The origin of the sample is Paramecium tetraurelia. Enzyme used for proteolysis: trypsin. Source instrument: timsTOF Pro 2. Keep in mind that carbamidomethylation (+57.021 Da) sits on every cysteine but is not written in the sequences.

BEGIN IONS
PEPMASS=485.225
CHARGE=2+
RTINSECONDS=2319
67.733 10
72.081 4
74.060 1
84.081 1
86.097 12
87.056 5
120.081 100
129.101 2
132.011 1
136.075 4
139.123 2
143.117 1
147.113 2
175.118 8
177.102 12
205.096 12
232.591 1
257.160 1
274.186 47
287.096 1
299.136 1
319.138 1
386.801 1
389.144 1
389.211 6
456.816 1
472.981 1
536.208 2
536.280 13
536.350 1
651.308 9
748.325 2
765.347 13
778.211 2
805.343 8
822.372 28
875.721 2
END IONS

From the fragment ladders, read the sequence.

Precursor: m/z 485.225; charge: 2+; neutral mass: 968.435 Da.

y ladder from the C-terminus, baseline water + proton = 19.018:
y1 175.118: +156.100 = R
y2 274.186: +99.068 = V
y3 389.211: +115.025 = D
y4 536.280: +147.069 = F
y5 651.308: +115.028 = D
y6 765.347: +114.039 = N
y7 822.372: +57.025 = G
Whole peptide (MH+) minus the last y ion: 147.07 = F

Reading from the N-terminal end, the b series starts at a proton (1.007):
b2 205.096: +204.089 = maybe F + G; order not shown
b3 319.138: +114.042 = N

Match: FGNDFDVR, calculated mass 968.435 Da.

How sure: high, 99%
Peak identities:
120.081 imm F
274.186 y2
822.372 y7
536.280 y4
765.347 y6
205.096 b2
177.102 a2
651.308 y5
805.343 y7-NH3
175.118 y1
389.211 y3
87.056 imm N
72.081 imm V
748.325 y6-NH3
257.160 y2-NH3
287.096 int. GND
319.138 b3